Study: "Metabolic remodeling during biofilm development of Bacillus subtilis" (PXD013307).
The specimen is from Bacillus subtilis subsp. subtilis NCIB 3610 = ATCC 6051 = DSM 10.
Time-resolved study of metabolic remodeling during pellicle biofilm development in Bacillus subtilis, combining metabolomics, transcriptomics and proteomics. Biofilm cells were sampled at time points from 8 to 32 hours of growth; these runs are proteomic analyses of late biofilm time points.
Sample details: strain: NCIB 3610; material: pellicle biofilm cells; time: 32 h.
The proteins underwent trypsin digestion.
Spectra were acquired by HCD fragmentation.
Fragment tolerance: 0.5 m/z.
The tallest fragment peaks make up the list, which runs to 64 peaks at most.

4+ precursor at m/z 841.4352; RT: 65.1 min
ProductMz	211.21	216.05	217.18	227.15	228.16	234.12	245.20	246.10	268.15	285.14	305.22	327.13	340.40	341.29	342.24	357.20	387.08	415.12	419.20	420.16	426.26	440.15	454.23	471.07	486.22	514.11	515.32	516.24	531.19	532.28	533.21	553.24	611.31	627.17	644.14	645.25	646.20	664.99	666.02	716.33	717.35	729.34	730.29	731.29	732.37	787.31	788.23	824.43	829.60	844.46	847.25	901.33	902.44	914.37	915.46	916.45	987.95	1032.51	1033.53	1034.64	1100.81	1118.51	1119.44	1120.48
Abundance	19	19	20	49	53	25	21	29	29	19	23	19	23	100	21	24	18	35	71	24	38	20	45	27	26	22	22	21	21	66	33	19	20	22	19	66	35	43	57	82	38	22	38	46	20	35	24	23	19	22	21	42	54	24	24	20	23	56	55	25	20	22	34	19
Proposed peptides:
- IINIVGNLWKEPGANMFTNSMMNAALINASK (confidence 0.90)
Modified residues: none
Calculated monoisotopic mass: 3361.6985 Da
Error: +3.9 ppm
Intensity explained: 39%
Bond coverage: 14 of 30
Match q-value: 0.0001
Organism: Bacillus subtilis
Observed mass: 3361.712 Da
Residues whose order the peaks leave open: G6-S20, S30-K31
Annotation: y2-H2O 216.05; b2 227.15; y2 234.12; y3 305.22; b3 341.29; y4 419.20; y4 iso1 420.16; b4 454.23; y5 532.28; b5 553.24; y6 645.25; y6 iso1 646.20; y7 716.33; y7 iso1 717.35; y8 787.31; y9 901.33; y10 1032.51; b20²⁺ 1100.81